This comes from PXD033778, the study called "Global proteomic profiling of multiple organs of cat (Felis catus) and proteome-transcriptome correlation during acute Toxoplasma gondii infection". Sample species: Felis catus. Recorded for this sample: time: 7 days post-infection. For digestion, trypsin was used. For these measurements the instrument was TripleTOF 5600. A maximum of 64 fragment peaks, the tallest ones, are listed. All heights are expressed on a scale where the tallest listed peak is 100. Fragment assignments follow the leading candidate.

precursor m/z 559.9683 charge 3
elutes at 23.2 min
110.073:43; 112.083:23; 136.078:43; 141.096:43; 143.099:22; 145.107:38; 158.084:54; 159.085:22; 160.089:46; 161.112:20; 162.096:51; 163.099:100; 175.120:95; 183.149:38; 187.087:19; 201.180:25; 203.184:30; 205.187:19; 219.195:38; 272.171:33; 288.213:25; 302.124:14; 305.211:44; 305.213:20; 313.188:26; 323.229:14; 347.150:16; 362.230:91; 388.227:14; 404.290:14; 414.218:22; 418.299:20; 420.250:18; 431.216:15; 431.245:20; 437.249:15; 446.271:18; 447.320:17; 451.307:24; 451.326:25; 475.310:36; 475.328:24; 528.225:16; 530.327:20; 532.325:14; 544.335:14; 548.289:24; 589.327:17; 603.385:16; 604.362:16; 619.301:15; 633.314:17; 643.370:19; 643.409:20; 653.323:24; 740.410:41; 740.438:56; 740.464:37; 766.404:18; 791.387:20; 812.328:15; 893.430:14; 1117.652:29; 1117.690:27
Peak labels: 175.120 y1 | 740.438 y6 | 362.230 b1 | 475.310 b2 | 791.387 b5-H2O | 447.320 a2 | 305.213 cleaved tag
Plausible peptides: {"[iTRAQ8plex]-GIC[Carbamidomethyl]SSEPLVQQR": 0.90}
Mods: an iTRAQ 8-plex tag on the N-terminus and carbamidomethylation on C3 | Elemental formula: C63[13C]7H120N21[15N]O23S | Monoisotopic mass: 1676.8823 Da | Mass error: +0.5 ppm | Explained intensity: 18% | Backbone bonds with an ion: 4 of 11 | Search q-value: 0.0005 | From protein: Ring finger protein 213 (RNF213, A0ABI7Z923) | Residues: 2984-2995 | Protein's organism: Felis catus | Observed mass: 1676.883 Da | Residues whose order the peaks leave open: C3-E6, P7-Q11